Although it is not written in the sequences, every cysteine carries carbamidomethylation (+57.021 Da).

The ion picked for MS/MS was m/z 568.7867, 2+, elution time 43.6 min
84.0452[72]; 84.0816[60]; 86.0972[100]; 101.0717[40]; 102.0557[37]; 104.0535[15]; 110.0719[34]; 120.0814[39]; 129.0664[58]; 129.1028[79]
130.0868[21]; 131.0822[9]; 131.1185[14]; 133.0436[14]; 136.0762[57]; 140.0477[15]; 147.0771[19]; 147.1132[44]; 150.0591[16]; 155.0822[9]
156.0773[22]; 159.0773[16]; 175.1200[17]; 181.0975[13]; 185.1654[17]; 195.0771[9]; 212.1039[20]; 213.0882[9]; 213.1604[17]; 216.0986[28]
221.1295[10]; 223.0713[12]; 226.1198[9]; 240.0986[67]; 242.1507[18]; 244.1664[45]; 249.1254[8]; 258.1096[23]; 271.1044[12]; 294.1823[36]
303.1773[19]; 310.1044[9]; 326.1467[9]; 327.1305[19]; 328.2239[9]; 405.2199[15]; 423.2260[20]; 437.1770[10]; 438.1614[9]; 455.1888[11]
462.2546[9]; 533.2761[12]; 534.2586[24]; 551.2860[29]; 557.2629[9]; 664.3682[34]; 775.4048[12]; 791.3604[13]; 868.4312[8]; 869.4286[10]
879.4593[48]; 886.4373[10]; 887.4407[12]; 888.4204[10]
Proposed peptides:
1. EQSQIQEFK, 99%
Modifications: none; Chemical formula: C49H77N13O18; Monoisotopic mass: 1135.5510 Da; Intensity explained: 54%; Cleavages seen: 6 of 8; Protein match: EF-hand domain-containing protein (NEMVEDRAFT_v1g184228, A7S0P5); Position in protein: 3-11; Organism: Nematostella vectensis; Measured neutral mass: 1135.559 Da; Peptide ends: one end was not made by the enzyme
Ion assignments:
L/I immonium 86.0972
y1-H2O 129.1028
E-H2O immonium 84.0452
b2-H2O 240.0986
K-NH3 immonium 84.0816
y7 879.4593
y1 147.1132
Q immonium 101.0717
F immonium 120.0814
a1 102.0557
y2 294.1823
y5 664.3682
y4 551.2860
y4-NH3 534.2586
b2 258.1096
y1-NH3 130.0868
y3 423.2260
b3-H2O 327.1305
y6-NH3 775.4048
y4-H2O 533.2761
b4-H2O 455.1888

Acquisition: The sample material stems from Nematostella vectensis. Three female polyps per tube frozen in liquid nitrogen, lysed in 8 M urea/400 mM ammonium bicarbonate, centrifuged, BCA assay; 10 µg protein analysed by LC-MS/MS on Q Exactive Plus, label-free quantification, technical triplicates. Sample details: material: whole polyps (3 females pooled); strain: North Carolina population; treatment: control (20 °C, normal conditions). enzyme=trypsin. Ion dissociation was performed by HCD.